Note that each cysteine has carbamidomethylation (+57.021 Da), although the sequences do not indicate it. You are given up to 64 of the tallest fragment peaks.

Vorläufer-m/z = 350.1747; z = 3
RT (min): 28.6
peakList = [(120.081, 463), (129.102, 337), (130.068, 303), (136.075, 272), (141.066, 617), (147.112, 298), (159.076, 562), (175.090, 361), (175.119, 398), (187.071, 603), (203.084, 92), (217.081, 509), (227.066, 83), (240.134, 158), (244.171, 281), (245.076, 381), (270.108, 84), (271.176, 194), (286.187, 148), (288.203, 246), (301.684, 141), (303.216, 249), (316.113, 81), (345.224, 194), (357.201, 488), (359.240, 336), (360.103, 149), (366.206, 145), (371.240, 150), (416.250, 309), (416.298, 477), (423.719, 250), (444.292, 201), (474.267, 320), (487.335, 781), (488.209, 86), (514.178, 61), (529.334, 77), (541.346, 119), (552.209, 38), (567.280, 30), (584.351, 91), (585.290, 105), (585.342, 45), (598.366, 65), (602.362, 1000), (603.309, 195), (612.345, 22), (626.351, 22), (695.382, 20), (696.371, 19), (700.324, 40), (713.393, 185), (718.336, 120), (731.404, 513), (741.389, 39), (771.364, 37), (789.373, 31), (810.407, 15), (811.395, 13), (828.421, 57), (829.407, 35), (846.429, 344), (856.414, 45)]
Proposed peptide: MADEDALRK [99%]
Modifications: none
Chemical formula: C42H73N13O16S
Monoisotopic mass: 1047.5019 Da
Error: +0.4 ppm
Explained intensity: 61%
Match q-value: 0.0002
Observed mass: 1047.502 Da
Ion assignments:
m/z 129.102: y1-H2O
m/z 147.112: y1
m/z 159.076: internal AD-CO
m/z 175.090: a2
m/z 187.071: internal AD
m/z 203.084: b2
m/z 217.081: internal DE-CO
m/z 227.066: internal DE-H2O
m/z 244.171: y4 2+
m/z 245.076: internal DE
m/z 286.187: y2-NH3
m/z 301.684: y5 2+
m/z 303.216: y2
m/z 316.113: internal ADE
m/z 357.201: y6-H2O 2+
m/z 360.103: internal DED
m/z 366.206: y6 2+
m/z 416.298: y3
m/z 423.719: y7 2+
m/z 487.335: y4
m/z 584.351: y5-H2O
m/z 602.362: y5
m/z 713.393: y6-H2O
m/z 731.404: y6
m/z 828.421: y7-H2O
m/z 829.407: y7-NH3
m/z 846.429: y7

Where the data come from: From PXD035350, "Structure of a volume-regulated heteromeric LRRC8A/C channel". The study's record names Homo sapiens and Mus musculus. The digesting enzyme was trypsin. Data acquired on Orbitrap Exploris 480.